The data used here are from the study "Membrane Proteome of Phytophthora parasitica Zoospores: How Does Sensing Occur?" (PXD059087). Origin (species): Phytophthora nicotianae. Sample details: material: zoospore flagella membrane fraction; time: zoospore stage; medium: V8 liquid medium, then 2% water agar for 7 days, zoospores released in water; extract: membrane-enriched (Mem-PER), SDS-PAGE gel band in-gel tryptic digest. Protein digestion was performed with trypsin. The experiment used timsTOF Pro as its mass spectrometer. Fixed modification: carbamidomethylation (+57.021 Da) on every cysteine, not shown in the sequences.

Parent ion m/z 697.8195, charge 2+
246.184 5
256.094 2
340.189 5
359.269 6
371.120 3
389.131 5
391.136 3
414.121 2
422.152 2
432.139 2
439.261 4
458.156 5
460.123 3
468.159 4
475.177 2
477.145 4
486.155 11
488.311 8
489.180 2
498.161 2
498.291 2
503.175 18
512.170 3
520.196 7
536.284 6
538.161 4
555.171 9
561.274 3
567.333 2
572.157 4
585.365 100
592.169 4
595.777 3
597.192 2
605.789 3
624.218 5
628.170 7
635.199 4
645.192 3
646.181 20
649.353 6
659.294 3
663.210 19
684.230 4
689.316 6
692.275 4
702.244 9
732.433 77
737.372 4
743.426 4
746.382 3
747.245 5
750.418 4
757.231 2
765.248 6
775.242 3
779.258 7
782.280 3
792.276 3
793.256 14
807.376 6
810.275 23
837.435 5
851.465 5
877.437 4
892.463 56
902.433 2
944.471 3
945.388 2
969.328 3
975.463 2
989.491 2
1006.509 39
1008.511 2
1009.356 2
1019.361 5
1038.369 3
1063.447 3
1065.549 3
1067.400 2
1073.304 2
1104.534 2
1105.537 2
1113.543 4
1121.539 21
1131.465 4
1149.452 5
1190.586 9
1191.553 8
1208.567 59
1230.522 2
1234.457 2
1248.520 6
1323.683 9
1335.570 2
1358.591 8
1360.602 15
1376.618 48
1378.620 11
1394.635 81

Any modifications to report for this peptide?
None.

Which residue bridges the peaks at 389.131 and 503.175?
A gap of 114.044 fits asparagine (N), residue mass 114.043.

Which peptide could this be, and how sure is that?
ADSDNCFPELVK
Conf.: very high

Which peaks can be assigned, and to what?
246.184 -> y2, 359.269 -> y3, 488.311 -> y4, 585.365 -> y5, 732.433 -> y6, 892.463 -> y7, 1006.509 -> y8, 1121.539 -> y9, 561.274 -> y9(2+), 1208.567 -> y10, 389.131 -> b4, 503.175 -> b5, 663.210 -> b6, 810.275 -> b7, 1149.452 -> b10, 1248.520 -> b11, 989.491 -> y8-NH3, 1191.553 -> y10-NH3, 595.777 -> y10-H2O(2+), 256.094 -> b3-H2O, 371.120 -> b4-H2O, 486.155 -> b5-NH3, 645.192 -> b6-H2O, 646.181 -> b6-NH3, 792.276 -> b7-H2O, 793.256 -> b7-NH3, 1019.361 -> b9-NH3, 1131.465 -> b10-H2O, 1230.522 -> b11-H2O, 782.280 -> a7, 689.316 -> parent-NH3(2+), 1394.635 -> parent, 340.189 -> internal PEL, 422.152 -> internal NCF, 432.139 -> internal DSDN, 439.261 -> internal PELV, 477.145 -> internal SDNC

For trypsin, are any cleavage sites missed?
No.

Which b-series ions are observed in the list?
b4, b5, b6, b7, b10 and b11.

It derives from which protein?
Serine/threonine-protein kinase drkC (AM587_10014057, A0A0W8C7H9), residues 70 to 81; number of other genes with the same peptide: 2.

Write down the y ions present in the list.
y2, y3, y4, y5, y6, y7, y8, y9 and y10.